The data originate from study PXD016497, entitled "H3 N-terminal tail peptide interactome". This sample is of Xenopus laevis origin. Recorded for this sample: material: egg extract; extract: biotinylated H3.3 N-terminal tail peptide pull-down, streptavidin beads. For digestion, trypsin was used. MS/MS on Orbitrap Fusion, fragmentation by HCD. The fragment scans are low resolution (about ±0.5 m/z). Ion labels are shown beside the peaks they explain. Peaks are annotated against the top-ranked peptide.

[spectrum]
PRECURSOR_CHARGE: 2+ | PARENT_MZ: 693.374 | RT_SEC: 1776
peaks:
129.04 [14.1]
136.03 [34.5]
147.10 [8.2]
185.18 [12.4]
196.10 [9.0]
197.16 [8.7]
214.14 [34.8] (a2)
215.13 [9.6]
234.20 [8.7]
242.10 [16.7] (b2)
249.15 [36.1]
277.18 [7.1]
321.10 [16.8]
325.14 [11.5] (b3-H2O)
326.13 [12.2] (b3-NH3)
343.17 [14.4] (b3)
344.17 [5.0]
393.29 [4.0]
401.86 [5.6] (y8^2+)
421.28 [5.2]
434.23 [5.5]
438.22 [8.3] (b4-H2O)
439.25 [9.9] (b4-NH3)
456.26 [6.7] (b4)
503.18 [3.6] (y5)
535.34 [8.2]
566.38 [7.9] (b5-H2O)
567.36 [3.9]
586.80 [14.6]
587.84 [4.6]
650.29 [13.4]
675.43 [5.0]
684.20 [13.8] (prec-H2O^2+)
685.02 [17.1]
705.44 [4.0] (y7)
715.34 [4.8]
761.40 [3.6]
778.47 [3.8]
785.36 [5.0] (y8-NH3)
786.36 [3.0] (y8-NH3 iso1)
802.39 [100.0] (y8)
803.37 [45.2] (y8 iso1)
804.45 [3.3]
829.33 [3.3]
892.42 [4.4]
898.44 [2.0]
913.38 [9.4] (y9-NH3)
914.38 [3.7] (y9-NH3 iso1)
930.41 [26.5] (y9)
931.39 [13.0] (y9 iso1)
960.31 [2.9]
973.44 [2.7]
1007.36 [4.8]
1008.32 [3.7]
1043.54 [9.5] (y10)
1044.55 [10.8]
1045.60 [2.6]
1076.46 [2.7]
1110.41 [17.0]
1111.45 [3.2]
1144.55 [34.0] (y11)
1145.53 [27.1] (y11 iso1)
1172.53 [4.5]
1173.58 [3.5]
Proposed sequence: QITLQPTTAAGER (confident)
Molecular formula: C58H100N18O21
Theoretical neutral mass: 1384.7310 Da
Explained intensity: 56%
Cleavages seen: 6 of 12
Measured neutral mass: 1384.733 Da
Order not shown by the fragments: Q1-I2, A9-R13